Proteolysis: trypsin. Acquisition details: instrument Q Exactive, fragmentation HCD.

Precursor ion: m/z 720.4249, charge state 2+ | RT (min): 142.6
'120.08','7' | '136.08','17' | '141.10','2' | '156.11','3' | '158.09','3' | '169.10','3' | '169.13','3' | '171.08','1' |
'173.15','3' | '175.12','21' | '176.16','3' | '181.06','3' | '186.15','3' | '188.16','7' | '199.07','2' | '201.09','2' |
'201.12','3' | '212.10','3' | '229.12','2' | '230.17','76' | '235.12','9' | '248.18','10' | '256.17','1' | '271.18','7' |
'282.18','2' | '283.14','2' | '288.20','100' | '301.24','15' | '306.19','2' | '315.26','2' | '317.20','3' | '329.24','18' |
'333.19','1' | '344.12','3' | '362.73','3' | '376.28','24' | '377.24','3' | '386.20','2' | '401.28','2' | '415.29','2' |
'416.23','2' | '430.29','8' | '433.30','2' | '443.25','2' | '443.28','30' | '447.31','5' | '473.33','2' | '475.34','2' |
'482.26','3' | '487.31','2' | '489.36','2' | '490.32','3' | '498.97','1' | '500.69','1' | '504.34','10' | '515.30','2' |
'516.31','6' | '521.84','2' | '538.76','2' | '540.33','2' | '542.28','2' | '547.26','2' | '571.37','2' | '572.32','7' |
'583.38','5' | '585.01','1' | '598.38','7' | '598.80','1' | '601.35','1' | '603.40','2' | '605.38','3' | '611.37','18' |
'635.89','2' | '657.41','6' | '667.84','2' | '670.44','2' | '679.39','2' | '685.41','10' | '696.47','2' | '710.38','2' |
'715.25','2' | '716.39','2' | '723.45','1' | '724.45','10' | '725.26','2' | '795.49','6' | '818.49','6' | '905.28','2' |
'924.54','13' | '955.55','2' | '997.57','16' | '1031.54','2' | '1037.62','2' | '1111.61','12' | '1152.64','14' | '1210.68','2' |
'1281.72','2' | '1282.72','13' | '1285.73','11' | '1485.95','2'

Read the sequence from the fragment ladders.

The precursor at m/z 720.4249, charge 2+, has a neutral mass of 1438.835 Da.

y ladder as read from the C-terminus, with water plus a proton (19.018) as the base:
y1 175.12: +156.10 = R
y2 288.20: +113.08 = L/I
y4 516.31: +228.11 = possibly D + L/I, or E + V, or M + P
y6 716.39: +200.08 = possibly A + E
y? 997.57: +281.18 = a stretch of undetermined residues
y? 1111.61: +114.04 = N
End of the y ladder to MH+: 328.23 = V with the terminal +229.16

The b series goes from the N-terminus, and its starting value is a proton (1.007):
b1 329.24: +328.23 = V with the terminal +229.16
b2 443.28: +114.04 = N
b3 540.33: +97.05 = P
b4 611.37: +71.04 = A
b5 724.45: +113.08 = L/I
b6 795.49: +71.04 = A
b7 924.54: +129.05 = E
b8 1037.62: +113.08 = L/I
b9 1152.64: +115.02 = perhaps D
End of the b ladder to MH+ - H2O: 269.19 = possibly L/I + R

Putting the steps together: [TMT6plex]-VNPALAEL(115.02 Da)LR. This is not a full sequence. L stands for leucine or isoleucine, which have the same mass.

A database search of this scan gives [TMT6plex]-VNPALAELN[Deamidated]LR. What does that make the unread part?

115.02 Da is N[Deamidated], whose residues add up to 115.027.
Whole peptide: calculated 1438.835 Da, measured 1438.835.

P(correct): 0.99
Explained peaks: 288.20 [y2] | 230.17 [intact tag] | 443.28 [b2] | 175.12 [y1] | 611.37 [b4] | 329.24 [b1] | 997.57 [y9] | 301.24 [a1] | 1152.64 [b9] | 924.54 [b7] | 1111.61 [y10] | 724.45 [b5] | 271.18 [y2-NH3] | 795.49 [b6] | 516.31 [y4] | 583.38 [a4] | 212.10 [int. NP] | 158.09 [y1-NH3] | 201.12 [int. LN[Deamidated]-CO] | 482.26 [int. PALAE] | 169.10 [int. PA] | 229.12 [int. LN[Deamidated]] | 540.33 [b3] | 415.29 [a2] | 283.14 [int. NPA] | 386.20 [y3-NH3] | 1037.62 [b8] | 716.39 [y6] | 141.10 [int. PA-CO] | 201.09 [int. AE] | 696.47 [a5] | 282.18 [int. PAL] | 256.17 [int. ALA]